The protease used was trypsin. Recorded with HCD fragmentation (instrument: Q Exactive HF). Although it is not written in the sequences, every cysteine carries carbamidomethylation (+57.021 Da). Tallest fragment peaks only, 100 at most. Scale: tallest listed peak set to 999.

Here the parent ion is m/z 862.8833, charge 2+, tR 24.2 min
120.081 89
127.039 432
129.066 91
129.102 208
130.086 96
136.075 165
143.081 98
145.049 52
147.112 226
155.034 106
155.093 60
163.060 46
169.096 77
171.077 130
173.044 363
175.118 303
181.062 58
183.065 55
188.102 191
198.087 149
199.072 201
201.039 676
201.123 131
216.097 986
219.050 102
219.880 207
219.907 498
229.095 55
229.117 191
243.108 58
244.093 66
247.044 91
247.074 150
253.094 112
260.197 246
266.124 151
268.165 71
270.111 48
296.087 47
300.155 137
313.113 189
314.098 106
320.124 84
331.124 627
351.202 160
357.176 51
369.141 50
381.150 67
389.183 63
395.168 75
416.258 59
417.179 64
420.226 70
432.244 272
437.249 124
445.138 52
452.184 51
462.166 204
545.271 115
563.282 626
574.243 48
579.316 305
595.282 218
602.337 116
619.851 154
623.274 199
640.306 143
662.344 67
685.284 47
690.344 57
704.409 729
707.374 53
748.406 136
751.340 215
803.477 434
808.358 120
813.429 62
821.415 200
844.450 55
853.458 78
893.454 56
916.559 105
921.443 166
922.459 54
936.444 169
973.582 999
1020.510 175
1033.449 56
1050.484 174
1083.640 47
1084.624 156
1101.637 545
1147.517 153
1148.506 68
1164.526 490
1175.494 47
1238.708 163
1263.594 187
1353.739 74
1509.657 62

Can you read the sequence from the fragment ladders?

Precursor at m/z 862.8833 and 2+, hence neutral mass 1723.752 Da.

y ions: C-terminus first, starting mass water plus a proton (19.018):
y1 147.112: +128.094 = K
y2 260.197: +113.085 = L/I
y4 432.244: +172.047 = possibly D + G (order not shown)
y5 579.316: +147.072 = F
y6 707.374: +128.058 = Q
y7 821.415: +114.041 = N
y8 936.444: +115.029 = D
y9 1050.484: +114.040 = N
y10 1164.526: +114.042 = N
y11 1263.594: +99.068 = V
y13 1509.657: +246.063 = possibly D + M (order not shown)
Last y -> MH+ (whole peptide): 215.10 = possibly N + T, or Q + S (order not shown)

b series from the N-terminal end, starting value H+ (1.007):
b2 216.097: +215.090 = possibly N + T, or Q + S (order not shown)
b3 331.124: +115.027 = D
b4 462.166: +131.042 = M

Sequence with mass gaps: {215.090}DMVNNDNQF{172.047}LK. I and L are not distinguished.

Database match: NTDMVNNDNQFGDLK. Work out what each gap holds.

NT accounts for the 215.090 gap (calc. 215.091).
GD accounts for the 172.047 gap (calc. 172.048).
Whole peptide: calculated 1723.747 Da, measured 1723.752.

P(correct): 99%
Identified fragments: 120.08 Imm-F, 129.10 y1-H2O, 130.09 y1-NH3, 147.11 y1, 188.10 a2, 198.09 b2-H2O, 199.07 b2-NH3, 216.10 b2, 260.20 y2, 313.11 b3-H2O, 314.10 b3-NH3, 320.12 internal FGD, 331.12 b3, 432.24 y4, 445.14 b4-NH3, 462.17 b4, 579.32 y5, 690.34 y6-NH3, 707.37 y6, 821.42 y7, 936.44 y8, 1033.45 y9-NH3, 1050.48 y9, 1164.53 y10, 1263.59 y11, 1509.66 y13